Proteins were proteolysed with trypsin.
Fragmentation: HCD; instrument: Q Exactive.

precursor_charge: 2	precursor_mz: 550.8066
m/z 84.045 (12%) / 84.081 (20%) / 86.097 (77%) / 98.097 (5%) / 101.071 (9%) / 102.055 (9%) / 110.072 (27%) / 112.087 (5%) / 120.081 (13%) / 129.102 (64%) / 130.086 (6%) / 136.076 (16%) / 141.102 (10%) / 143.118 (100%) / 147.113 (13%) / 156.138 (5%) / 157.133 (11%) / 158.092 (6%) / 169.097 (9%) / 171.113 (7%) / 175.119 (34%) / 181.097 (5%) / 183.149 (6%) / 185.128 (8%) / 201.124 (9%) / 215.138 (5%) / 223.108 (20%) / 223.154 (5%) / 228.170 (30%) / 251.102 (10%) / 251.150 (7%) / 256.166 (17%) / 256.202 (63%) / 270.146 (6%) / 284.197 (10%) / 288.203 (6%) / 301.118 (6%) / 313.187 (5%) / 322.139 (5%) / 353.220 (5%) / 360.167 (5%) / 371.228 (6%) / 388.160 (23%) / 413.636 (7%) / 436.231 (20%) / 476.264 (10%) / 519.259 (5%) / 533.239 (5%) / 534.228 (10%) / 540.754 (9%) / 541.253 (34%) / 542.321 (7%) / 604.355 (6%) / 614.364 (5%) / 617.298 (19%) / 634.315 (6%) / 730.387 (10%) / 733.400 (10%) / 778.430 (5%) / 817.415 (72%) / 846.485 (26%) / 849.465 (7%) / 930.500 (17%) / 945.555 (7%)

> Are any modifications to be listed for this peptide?
Yes, namely carbamidomethylation on the N-terminus.

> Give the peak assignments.
* 175.119 = y1
* 617.298 = y5
* 730.387 = y6
* 817.415 = y7
* 930.500 = y8
* 171.113 = b1
* 284.197 = b2
* 371.228 = b3
* 158.092 = y1-NH3
* 353.220 = b3-H2O
* 143.118 = a1
* 256.202 = a2
* 201.124 = internal LS
* 84.045 = Imm-E-H2O
* 86.097 = Imm-L/I
* 101.071 = Imm-Q
* 102.055 = Imm-E
* 112.087 = Imm-R-NH3

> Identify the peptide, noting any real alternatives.
[Carbamidomethyl]-ILSLGEQQR (confidence 85%)

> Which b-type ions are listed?
b1, b2 and b3.

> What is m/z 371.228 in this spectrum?
m/z 371.228 is assigned as b3, that is, the first 3 residues (ILS), charge 1+.

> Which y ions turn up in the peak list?
y1, y5, y6, y7 and y8.

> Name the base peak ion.
m/z 143.118 is identified as a1, representing the first residue (I), charge 1+, minus CO.